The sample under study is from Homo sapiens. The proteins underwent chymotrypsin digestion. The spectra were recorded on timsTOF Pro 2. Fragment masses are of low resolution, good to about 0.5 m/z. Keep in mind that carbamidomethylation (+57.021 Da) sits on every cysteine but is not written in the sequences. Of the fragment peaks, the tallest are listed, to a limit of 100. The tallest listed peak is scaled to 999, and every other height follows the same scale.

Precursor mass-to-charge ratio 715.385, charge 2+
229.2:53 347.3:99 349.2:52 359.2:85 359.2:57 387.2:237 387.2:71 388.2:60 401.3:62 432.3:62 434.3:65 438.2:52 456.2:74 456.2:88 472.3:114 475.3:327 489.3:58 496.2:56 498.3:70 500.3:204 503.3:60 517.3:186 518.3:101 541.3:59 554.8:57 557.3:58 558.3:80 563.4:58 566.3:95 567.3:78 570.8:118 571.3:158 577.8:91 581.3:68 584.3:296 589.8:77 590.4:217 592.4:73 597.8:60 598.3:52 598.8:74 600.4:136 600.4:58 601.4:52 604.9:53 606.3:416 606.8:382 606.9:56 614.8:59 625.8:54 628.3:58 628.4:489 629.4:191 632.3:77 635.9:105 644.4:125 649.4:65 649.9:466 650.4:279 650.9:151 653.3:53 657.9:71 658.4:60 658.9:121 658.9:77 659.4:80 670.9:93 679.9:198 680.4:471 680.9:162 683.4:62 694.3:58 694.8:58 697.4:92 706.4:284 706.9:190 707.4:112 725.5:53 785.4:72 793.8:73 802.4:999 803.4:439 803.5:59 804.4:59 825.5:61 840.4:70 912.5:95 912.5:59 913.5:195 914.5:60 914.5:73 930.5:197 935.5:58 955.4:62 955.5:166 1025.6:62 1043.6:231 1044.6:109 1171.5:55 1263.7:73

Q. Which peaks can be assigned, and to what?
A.
* 347.3 = y3 +KSL
* 475.3 = y4 +K
* 590.4 = y5 +D
* 802.4 = y7 +PD
* 930.5 = y8 +Q
* 1043.6 = y9 +L
* 679.9 = y12++ +PAF
* 387.2 = b4
* 500.3 = b5 +L
* 628.4 = b6 +Q
* 725.5 = b7 +P
* 840.4 = b8 +D
* 955.5 = b9 +D
* 606.3 = b11++ +KK
* 649.9 = b12++ +S
* 785.4 = y7-NH3
* 912.5 = y8-H2O
* 913.5 = y8-NH3
* 1025.6 = y9-H2O
* 670.9 = y12-H2O++
* 359.2 = a4
* 472.3 = a5
* 600.4 = a6
* 697.4 = a7
* 706.4 = parent-H2O++
* 629.4 = b6 isotope
* 803.4 = y7 isotope
* 914.5 = y8-NH3 isotope
* 1044.6 = y9 isotope

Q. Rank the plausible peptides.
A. APAFLQPDDKKSL
P(correct): 0.98

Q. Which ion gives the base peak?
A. It is y7 at m/z 802.4: the last 7 residues (PDDKKSL), charge 1+.

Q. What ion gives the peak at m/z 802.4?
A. The ion at m/z 802.4 is y7, corresponding to the last 7 residues (PDDKKSL), charge 1+.

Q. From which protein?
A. Microtubule-associated protein 2 (MAP2, P11137), residues 341 to 353.

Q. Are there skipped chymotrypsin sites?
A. 2 skipped, after F4 and L5.